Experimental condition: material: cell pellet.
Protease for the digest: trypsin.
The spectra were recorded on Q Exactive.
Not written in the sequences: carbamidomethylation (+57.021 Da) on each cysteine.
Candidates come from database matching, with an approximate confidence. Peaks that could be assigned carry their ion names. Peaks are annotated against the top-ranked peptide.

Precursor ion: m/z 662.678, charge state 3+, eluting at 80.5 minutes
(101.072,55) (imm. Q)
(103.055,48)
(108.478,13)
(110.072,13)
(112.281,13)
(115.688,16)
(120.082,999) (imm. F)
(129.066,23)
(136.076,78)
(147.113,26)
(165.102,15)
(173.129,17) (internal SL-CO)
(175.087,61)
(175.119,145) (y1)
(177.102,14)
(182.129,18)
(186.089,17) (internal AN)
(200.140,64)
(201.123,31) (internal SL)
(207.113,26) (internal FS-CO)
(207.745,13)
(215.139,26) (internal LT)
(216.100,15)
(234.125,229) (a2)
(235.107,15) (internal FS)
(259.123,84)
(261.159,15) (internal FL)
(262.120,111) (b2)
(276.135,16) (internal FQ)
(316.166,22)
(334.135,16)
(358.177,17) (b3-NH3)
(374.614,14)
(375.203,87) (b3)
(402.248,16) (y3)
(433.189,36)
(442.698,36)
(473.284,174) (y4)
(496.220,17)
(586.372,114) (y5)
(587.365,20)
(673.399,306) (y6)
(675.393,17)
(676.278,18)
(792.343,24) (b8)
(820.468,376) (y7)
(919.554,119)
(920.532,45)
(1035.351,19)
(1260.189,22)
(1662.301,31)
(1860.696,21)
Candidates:
- NFLTDSGGFQVFSLANLR [99%]
PTMs: none | Chemical formula: C90H136N24O27 | From protein: Queuine tRNA-ribosyltransferase (tgt, A0A0B7GVY5) | Position in protein: 91-108 | Residues whose order the peaks leave open: N1-F2, T4-G8, F9-V11, N16-L17